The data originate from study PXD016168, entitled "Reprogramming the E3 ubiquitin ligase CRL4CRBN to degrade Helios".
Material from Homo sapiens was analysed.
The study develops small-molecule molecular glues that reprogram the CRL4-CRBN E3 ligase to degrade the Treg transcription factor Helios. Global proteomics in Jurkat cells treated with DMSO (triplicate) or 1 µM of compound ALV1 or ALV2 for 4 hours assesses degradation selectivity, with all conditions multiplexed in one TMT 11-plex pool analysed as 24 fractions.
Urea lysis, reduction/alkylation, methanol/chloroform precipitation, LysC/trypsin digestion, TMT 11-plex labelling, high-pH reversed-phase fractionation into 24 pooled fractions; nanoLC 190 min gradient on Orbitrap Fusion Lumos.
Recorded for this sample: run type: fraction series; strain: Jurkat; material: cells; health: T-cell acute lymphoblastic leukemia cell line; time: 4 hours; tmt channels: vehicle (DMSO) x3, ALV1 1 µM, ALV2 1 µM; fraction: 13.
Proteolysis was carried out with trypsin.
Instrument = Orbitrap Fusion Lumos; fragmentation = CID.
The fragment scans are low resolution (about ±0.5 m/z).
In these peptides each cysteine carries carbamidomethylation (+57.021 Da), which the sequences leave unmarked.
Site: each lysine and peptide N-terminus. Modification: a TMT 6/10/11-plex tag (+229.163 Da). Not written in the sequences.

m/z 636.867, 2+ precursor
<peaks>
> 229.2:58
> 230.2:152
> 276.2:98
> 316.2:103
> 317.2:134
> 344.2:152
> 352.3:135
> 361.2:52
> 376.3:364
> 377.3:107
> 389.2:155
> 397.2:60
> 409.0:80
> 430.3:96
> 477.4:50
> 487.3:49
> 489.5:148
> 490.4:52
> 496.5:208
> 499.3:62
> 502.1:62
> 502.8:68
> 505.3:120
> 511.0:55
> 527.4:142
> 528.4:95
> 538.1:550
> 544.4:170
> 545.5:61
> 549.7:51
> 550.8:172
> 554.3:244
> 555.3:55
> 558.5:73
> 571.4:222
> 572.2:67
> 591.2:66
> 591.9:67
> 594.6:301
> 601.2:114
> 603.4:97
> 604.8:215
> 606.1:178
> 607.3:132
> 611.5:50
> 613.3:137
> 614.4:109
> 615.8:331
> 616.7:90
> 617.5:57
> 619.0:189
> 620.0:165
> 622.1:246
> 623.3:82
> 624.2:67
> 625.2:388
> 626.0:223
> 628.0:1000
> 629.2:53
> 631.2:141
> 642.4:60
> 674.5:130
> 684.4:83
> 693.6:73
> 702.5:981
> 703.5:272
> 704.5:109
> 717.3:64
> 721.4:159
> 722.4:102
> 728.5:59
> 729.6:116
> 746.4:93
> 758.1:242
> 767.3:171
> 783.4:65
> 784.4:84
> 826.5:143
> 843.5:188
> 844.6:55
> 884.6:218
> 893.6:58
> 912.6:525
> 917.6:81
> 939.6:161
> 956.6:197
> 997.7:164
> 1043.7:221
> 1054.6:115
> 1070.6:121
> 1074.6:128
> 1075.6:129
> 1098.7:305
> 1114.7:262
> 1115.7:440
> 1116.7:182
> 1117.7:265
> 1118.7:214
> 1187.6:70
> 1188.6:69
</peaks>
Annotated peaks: y2+ +WR 361.2; y4+ +PL 571.4; y5+ +A 642.4; y6+ +S 729.6; y7+ +N 843.5; y8+ +L 956.6; b1+ +S 317.2; b2+ +L 430.3; b3+ +N 544.4; b5+ +SA 702.5; b7+ +PL 912.6; b8+ +W 1098.7; y7-NH3+ 826.5; y8-NH3+ 939.6; b3-NH3+ 527.4; b5-H2O+ 684.4; precursor-H2O++ 628.0; b3+ isotope 545.5; b5+ isotope 703.5; y7+ isotope 844.6
Proposed peptides:
1) SLNSAPLWR 99%
Molecular formula: C55[13C]4H94N15[15N]O15 | Share of listed intensity explained: 31% | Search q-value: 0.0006 | From protein: Zinc finger ZZ-type and EF-hand domain-containing protein 1 (ZZEF1, O43149) | Location: 2211-2219 | Protein's organism: Homo sapiens